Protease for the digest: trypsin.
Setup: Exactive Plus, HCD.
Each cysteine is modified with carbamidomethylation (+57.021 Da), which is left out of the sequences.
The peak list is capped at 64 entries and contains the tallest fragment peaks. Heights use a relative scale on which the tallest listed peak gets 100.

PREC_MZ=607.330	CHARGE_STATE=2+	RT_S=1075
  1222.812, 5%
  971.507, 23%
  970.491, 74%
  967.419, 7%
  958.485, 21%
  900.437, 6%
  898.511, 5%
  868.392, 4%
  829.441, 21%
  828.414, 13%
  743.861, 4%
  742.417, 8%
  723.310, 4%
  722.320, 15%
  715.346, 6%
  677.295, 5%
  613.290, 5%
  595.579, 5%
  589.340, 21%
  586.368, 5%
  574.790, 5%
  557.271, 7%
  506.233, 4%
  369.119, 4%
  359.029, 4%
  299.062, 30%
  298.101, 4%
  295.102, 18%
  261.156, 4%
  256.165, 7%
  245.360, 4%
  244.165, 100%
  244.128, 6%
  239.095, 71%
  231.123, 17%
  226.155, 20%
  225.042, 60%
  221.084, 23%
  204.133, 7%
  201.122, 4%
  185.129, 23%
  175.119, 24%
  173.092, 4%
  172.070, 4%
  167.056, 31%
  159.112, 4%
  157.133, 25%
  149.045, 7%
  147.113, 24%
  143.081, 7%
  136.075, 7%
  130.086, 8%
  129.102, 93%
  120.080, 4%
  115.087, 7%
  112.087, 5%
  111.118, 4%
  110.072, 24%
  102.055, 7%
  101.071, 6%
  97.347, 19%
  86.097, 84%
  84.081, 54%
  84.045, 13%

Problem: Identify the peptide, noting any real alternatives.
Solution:
1. AAIESGVARDPK (confident, 99%)

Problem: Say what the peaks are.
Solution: 84.045 (Imm-E-H2O) | 84.081 (Imm-K-NH3) | 86.097 (Imm-L/I) | 102.055 (Imm-E) | 112.087 (Imm-R-NH3) | 115.087 (a2) | 129.102 (y1-H2O) | 130.086 (y1-NH3) | 143.081 (b2) | 147.113 (y1) | 226.155 (y2-H2O) | 244.128 (internal SGV) | 244.165 (y2) | 256.165 (b3) | 742.417 (y7) | 829.441 (y8) | 958.485 (y9) | 970.491 (b10)

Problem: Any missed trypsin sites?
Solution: The number of missed sites is 1: after R9.

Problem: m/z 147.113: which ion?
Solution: What appears at m/z 147.113 is y1, namely the last residue (K), charge 1+.

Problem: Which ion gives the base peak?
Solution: The annotation at m/z 244.165 is y2, which stands for the last 2 residues (PK), charge 1+.

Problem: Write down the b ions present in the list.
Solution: b2, b3 and b10.